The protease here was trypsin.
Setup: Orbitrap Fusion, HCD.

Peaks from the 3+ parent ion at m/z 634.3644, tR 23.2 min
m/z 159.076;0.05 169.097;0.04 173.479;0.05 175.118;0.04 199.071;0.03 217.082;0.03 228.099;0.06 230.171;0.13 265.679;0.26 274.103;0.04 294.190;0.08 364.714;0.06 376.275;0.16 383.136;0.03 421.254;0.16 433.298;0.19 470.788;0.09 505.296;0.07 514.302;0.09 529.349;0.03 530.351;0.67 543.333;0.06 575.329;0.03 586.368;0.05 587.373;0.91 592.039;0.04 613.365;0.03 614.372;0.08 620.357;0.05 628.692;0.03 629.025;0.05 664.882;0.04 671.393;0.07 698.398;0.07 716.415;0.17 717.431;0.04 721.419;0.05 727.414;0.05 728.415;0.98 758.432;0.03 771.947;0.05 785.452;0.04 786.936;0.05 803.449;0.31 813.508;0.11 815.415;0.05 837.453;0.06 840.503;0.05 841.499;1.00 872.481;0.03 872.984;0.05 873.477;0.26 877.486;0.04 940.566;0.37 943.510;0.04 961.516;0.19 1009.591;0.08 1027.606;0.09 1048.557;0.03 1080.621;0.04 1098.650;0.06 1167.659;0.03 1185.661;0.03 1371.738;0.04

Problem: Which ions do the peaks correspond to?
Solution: {"y1": 376.275, "y2": 433.298, "y3": 530.351, "y3^2": 265.679, "y4": 587.373, "y4^2": 294.190, "y5": 716.415, "y6": 803.449, "y8": 961.516, "b3": 543.333, "b4": 614.372, "b5": 671.393, "b6": 728.415, "b7": 841.499, "b8": 940.566, "b9": 1027.606, "b11": 1185.661, "b13": 1371.738, "y5-H2O": 698.398, "y8-H2O": 943.510, "b9-H2O": 1009.591, "b10-H2O": 1080.621, "b11-H2O": 1167.659, "a7": 813.508, "p-NH3^3": 628.692, "internal SA": 159.076, "internal SE-H2O": 199.071, "internal SE": 217.082, "internal SEG": 274.103, "tag ion": 230.171, "p-NH3^3 iso1": 629.025}

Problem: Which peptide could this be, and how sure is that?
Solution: [TMT6plex]-LAEAGGLVSASEGPGK[TMT6plex] [99%]

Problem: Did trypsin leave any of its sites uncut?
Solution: No missed sites.